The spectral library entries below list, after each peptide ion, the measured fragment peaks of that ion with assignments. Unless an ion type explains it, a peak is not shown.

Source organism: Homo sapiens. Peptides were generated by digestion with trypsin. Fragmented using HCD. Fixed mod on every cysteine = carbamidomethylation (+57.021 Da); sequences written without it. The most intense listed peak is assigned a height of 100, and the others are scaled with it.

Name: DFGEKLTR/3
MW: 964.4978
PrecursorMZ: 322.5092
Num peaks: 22
120.082 52 imm(F)
158.094 3 y1-NH3
159.078 16 GE-CO internal
175.120 22 y1
187.073 9 GE internal
235.110 100 a2
250.665 17 y4-NH3++
259.143 3 y2-NH3
259.179 25 y4++
263.105 4 b2
276.169 51 y2
314.695 25 y5-H2O++
343.205 10 y6-H2O++
343.700 3 y6-NH3++
352.211 77 y6++
389.254 82 y3
425.746 14 y7++
428.253 4 GEKL internal
500.325 4 y4-NH3
517.351 51 y4
646.393 3 y5
703.414 5 y6
Chance of being right: 0.99

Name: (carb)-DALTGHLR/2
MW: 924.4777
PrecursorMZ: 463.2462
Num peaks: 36
131.045 7 a1
141.066 3 TG-H2O internal
157.134 13 AL-CO internal
159.040 14 b1
159.077 9 TG internal
175.119 26 y1
185.129 3 AL internal
187.144 3 LT-CO internal
195.088 4 GH internal
202.083 6 a2
212.067 4 b2-H2O
215.140 3 LT internal
230.078 34 b2
241.646 3 y4++
251.150 4 HL internal
271.177 3 y2-NH3
283.165 2 y5-H2O++
288.203 8 y2
292.170 11 y5++
296.136 11 TGH internal
308.173 3 GHL internal
315.167 3 a3
339.707 4 y6-H2O++
343.163 4 b3
348.711 3 y6++
408.236 5 y3-NH3
409.219 5 LTGH internal
425.262 9 y3
465.259 4 y4-NH3
482.284 45 y4
565.322 4 y5-H2O
566.304 7 y5-NH3
583.332 100 y5
679.388 3 y6-NH3
696.417 22 y6
767.457 7 y7
Chance of being right: 0.99

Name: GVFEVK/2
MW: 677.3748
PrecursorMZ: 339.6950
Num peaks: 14
120.081 9 imm(F)
129.103 100 a2
130.087 5 y1-NH3
147.113 11 y1
157.097 15 b2
228.171 6 y2-H2O
246.181 46 y2
249.124 6 FE-CO internal
261.650 3 y4++
277.119 26 FE internal
357.214 8 y3-H2O
375.224 4 y3
376.187 5 VFE internal
522.293 95 y4
Chance of being right: 0.95

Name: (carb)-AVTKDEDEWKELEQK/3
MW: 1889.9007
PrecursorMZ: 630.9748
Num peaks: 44
101.071 12 imm(Q)
102.055 10 imm(E)
115.050 26 b1
129.102 100 y1-H2O
130.086 18 y1-NH3
147.113 22 y1
159.092 37 imm(W)
173.129 11 VT-CO internal
186.124 15 a2
201.123 7 VT internal
214.119 41 b2
215.139 8 EL-CO internal
230.150 16 TK internal
243.134 5 EL internal
257.161 14 y2-H2O
258.145 24 y2-NH3
275.171 29 y2
315.166 10 b3
387.721 6 y6++
480.761 29 y7++
517.297 10 y4
536.277 12 y8-H2O++
545.283 15 y8++
558.287 5 b5
559.937 13 y13+++
560.271 18 y13+++ M+1
592.961 16 y14+++
602.795 5 y9++
624.973 10 parent-H2O+++
625.300 37 parent-NH3+++
646.340 31 y5
667.320 5 y10++
687.814 5 b11++
724.831 23 y11++
774.437 20 y6
788.878 33 y12++
802.357 9 b7
808.873 5 b13++
830.394 8 y13-H2O++
830.894 11 y13-NH3++
839.401 77 y13++
888.937 10 y14++
931.401 10 b8
960.510 5 y7
Chance of being right: 0.99

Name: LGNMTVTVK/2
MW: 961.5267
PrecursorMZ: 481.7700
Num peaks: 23
129.102 11 y1-H2O
130.086 7 y1-NH3
143.118 12 a2
147.113 18 y1
171.113 22 b2
172.073 3 GN internal
173.129 5 TV-CO internal
201.124 6 TV internal
218.097 5 NM-CO internal
246.091 5 NM internal
246.182 9 y2
284.161 4 TVT-H2O internal
285.156 24 b3
302.171 4 TVT internal
347.229 33 y3
446.298 16 y4
547.345 43 y5
678.385 28 y6
775.401 6 y7-NH3
792.428 43 y7
831.437 6 y8-H2O
832.423 29 y8-NH3
849.449 100 y8
Chance of being right: 0.99

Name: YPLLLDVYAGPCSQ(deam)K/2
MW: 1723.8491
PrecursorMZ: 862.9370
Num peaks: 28
129.103 58 y1-H2O
130.087 15 y1-NH3
133.044 35 imm(C(cam))
136.076 96 imm(Y)
147.114 51 y1
183.151 93 PL-CO internal
201.125 15 LD-CO internal
211.146 100 PL internal
227.175 12 LL internal
229.120 13 LD internal
233.131 60 a2
235.109 13 YA internal
258.146 12 y2-H2O
261.125 82 b2
324.230 72 PLL internal
363.187 16 y3
374.209 67 b3
459.299 42 a4
487.296 57 b4
620.275 37 y5
677.296 65 y6
748.331 59 y7
911.395 74 y8
1010.459 39 y9
1125.495 81 y10
1238.581 57 y11
1239.573 68 y11 M+1
1351.652 29 y12
Chance of being right: 0.99